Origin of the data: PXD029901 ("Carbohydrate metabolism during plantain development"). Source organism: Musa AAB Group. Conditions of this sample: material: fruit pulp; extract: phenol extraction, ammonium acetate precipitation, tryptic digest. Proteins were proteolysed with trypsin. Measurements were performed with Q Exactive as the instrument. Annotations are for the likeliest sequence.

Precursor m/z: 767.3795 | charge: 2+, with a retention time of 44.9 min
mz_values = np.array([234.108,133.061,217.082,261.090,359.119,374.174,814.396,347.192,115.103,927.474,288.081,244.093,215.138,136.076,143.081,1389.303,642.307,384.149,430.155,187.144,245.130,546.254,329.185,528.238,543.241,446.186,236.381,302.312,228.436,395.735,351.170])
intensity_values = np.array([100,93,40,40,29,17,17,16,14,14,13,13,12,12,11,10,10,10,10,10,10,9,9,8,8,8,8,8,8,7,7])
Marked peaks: 133.06 -> y1+ | 234.11 -> y2+ | 347.19 -> y3+ | 143.08 -> b2+ | 430.16 -> b5+ | 543.24 -> b6+ | 642.31 -> b7+ | 814.40 -> b9+ | 927.47 -> b10+ | 217.08 -> y2-NH3+ | 329.19 -> y3-H2O+ | 187.14 -> int(LT-CO) | 215.14 -> int(LT) | 244.09 -> int(ADG) | 245.13 -> int(IM) | 261.09 -> int(ME) | 288.08 -> int(DGD) | 359.12 -> int(ADGD) | 374.17 -> int(IME)
Best candidate: AADGDIVTAIMELTN - 99%
Modified residues: none | Formula: C64H108N16O25S | Precursor mass error: +3.4 ppm | Stretches of unproven order: D3-D5, T8-A9, M11-E12